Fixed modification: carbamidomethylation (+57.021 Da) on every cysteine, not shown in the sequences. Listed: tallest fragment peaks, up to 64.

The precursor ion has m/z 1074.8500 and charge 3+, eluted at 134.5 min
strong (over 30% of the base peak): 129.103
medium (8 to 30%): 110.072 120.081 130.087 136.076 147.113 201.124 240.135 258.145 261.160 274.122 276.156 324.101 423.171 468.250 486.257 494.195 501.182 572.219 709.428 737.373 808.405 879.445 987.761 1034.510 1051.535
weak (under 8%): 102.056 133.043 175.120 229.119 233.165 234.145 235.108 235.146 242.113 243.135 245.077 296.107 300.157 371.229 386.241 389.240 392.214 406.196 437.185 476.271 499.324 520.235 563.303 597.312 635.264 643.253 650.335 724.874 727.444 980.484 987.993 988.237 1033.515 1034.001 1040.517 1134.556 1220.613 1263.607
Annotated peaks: y1 +K = 147.113, y2 +E = 276.156, y3 +L = 389.240, y4 +S = 476.271, y5 +S = 563.303, y6 +S = 650.335, y7 +S = 737.373, y8 +A = 808.405, b2 +DI = 229.119, b4 +KE = 486.257, b6 +KL = 727.444, b12²⁺ = 724.874, y1-H2O = 129.103, y1-NH3 = 130.087, y2-H2O = 258.145, y3-H2O = 371.229, b4-H2O = 468.250, b6-H2O = 709.428, b8-NH3 = 1033.515, a2 = 201.124, int(ALD) = 300.157, int(KEK) = 386.241, int(CYV) = 423.171, int(LCY) = 437.185, int(IKEK) = 499.324, imm(E) = 102.056, imm(F) = 120.081, imm(C(cam)) = 133.043, imm(Y) = 136.076, b8-NH3 13C = 1034.510
Shortlist:
  DIKEKLCYVALDFEQEMAMVASSSSLEK isolated at M+1 - 0.70
  DIKEKLCYVALDFEQ(deam)EMAMVASSSSLEK - 0.20
Deamidation and a 13C precursor both add about 1 Da.
From protein: POTE ankyrin domain family member J (POTEJ, P0CG39)
Position in protein: 874-901
Protein's organism: Homo sapiens
Neutral mass: 3221.528 Da (M+1 peak)

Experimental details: Species: Homo sapiens. Sample details: material: peripheral blood mononuclear cells; treatment: untreated control; extract: nuclear proteins; method: Q Exactive LC-MS/MS. Protein digestion was performed with trypsin. Fragmented by HCD.